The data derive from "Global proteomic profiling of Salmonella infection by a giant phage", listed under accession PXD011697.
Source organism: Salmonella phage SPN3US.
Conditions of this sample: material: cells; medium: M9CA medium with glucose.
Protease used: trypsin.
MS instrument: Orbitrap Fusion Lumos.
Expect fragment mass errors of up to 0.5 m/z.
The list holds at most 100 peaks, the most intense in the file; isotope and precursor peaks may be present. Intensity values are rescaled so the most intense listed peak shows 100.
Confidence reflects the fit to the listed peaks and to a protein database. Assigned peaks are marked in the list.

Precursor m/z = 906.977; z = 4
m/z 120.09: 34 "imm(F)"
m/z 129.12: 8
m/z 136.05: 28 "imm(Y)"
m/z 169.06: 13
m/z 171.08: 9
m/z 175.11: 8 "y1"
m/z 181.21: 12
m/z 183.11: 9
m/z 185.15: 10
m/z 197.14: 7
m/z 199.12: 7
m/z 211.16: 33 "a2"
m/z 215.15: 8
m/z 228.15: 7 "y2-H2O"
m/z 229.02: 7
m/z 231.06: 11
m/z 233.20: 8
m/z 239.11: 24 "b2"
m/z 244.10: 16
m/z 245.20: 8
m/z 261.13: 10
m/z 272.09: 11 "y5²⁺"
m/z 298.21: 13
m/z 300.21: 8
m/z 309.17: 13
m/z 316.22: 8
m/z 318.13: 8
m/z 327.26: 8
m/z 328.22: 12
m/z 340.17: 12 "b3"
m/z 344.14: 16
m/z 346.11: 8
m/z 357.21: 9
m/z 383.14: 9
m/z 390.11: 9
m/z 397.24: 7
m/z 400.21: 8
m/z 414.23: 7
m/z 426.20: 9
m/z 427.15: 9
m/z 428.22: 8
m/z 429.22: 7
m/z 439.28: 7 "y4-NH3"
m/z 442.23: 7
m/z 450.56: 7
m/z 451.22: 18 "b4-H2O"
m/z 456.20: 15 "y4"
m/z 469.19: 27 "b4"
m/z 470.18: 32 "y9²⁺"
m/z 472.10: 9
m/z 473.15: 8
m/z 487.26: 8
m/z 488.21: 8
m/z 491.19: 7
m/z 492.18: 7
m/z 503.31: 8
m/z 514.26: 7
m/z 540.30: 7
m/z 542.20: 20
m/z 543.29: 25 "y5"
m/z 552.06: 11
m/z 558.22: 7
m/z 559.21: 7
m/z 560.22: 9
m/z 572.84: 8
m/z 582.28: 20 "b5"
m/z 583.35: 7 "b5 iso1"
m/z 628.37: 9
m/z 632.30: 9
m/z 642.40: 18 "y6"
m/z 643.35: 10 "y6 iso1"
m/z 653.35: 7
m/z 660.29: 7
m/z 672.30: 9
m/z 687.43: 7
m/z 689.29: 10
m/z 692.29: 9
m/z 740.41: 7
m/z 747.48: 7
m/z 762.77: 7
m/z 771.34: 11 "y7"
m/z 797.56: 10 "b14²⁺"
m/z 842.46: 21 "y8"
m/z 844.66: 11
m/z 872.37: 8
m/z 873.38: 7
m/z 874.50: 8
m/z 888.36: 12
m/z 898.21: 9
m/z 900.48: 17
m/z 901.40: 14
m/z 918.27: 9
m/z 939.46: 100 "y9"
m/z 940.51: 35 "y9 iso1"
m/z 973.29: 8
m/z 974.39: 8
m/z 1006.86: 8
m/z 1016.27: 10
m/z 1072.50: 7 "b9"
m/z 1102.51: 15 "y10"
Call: [Delta:H(2)C(2)]-IVTEIFDEVAEAHLIQPTFITEYPAEVSPLAR (90%)
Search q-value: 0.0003; Neutral mass: 3623.879 Da; Order taken from the database: I1-V2, F6-V9, A10-L14, I15-E22, P29-A31